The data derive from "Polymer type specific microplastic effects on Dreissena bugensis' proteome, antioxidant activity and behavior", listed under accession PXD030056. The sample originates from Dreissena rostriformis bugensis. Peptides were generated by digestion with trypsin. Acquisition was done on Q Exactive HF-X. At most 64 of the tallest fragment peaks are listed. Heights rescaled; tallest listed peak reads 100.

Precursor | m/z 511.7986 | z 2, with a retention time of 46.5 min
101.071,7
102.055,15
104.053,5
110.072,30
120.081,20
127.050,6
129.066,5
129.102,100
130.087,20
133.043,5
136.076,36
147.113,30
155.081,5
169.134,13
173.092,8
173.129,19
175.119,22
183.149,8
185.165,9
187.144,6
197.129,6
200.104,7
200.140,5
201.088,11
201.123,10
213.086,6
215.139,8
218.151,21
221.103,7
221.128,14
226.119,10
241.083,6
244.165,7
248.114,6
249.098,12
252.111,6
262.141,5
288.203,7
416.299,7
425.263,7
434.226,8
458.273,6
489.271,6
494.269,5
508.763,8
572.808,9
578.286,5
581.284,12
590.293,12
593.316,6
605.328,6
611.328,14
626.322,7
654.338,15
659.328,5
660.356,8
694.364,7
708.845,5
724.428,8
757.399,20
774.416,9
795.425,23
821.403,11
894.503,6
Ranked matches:
- KVTIFTDAK (confidence 0.99)
Monoisotopic mass: 1021.5808 Da; Bond coverage: 6 of 8; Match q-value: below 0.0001; Order not shown by the fragments: T3-I4, T6-D7
Matched peaks: 120.081: Imm-F, 129.102: y1-H2O+, 130.087: y1-NH3+, 147.113: y1+, 200.140: y2-H2O+, 201.123: y2-NH3+, 218.151: y2+, 434.226: y4+, 581.284: y5+, 795.425: y7+, 894.503: y8+